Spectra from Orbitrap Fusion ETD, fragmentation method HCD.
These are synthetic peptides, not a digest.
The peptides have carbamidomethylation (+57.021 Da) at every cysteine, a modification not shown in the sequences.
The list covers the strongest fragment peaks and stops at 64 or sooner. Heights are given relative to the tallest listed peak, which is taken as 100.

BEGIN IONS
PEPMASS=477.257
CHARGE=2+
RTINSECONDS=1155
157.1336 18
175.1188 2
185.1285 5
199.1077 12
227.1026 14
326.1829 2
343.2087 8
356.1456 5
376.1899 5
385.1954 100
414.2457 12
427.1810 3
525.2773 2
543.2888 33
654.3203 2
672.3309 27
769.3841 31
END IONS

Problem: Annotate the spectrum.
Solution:
157.1336: a2
175.1188: y1
185.1285: b2
199.1077: int(PE-CO)
227.1026: int(PE)
326.1829: y3-NH3
343.2087: y3
356.1456: int(PEE)
376.1899: y7-H2O++
385.1954: y7++
414.2457: y4
427.1810: int(PEEA)
525.2773: y5-H2O
543.2888: y5
654.3203: y6-H2O
672.3309: y6
769.3841: y7

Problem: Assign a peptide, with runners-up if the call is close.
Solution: ALPEEAPAR
Certainty: secure, 99%

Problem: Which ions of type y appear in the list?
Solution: y1, y3, y4, y5, y6 and y7.

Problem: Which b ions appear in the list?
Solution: b2.

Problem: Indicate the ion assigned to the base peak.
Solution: What appears at m/z 385.1954 is y7++, namely the last 7 residues (PEEAPAR), charge 2+.